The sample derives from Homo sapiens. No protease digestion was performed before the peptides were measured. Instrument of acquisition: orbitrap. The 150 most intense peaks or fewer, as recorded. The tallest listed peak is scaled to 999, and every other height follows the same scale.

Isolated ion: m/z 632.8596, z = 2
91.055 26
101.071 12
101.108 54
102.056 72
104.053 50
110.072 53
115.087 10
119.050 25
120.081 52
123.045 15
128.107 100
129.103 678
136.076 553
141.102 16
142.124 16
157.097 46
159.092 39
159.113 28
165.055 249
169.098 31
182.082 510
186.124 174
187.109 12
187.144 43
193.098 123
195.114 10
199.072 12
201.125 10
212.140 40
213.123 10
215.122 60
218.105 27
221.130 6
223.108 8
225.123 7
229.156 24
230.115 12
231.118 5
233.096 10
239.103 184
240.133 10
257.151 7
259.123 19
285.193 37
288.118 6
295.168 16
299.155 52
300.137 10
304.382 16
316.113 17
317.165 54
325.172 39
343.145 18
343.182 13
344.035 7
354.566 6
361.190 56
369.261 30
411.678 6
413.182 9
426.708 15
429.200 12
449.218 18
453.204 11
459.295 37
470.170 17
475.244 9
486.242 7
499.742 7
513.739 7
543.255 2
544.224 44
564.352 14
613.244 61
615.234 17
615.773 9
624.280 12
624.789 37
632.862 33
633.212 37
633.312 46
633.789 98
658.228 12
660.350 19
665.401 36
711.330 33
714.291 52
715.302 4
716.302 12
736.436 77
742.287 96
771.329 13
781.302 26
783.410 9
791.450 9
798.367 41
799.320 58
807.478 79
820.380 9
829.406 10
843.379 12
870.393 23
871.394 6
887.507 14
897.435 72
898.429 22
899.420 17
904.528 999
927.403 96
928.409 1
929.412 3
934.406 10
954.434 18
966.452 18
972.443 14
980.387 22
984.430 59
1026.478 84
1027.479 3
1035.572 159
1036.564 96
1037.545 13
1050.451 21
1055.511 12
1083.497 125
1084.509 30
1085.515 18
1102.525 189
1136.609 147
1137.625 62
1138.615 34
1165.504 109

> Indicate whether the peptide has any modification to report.
No reportable modification.

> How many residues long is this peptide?
11 residues in total.

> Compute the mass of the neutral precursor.
1263.705 Da, obtained as 2 × (m/z − 1.00728).

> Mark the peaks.
101.108 (a1), 104.053 (immonium M), 136.076 (immonium Y), 212.140 (b2-H2O), 213.123 (b2-NH3), 240.133 (int. PAA), 300.137 (int. MPA), 343.182 (b3-H2O), 361.190 (b3), 564.352 (y4), 632.862 (precursor++), 660.350 (int. PAATYR), 665.401 (y5), 736.436 (y6), 807.478 (y7), 887.507 (y8-NH3), 904.528 (y8), 1035.572 (y9), 1136.609 (y10)

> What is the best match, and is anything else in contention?
KTMPAATYRLL
Confidence: very strong, 99%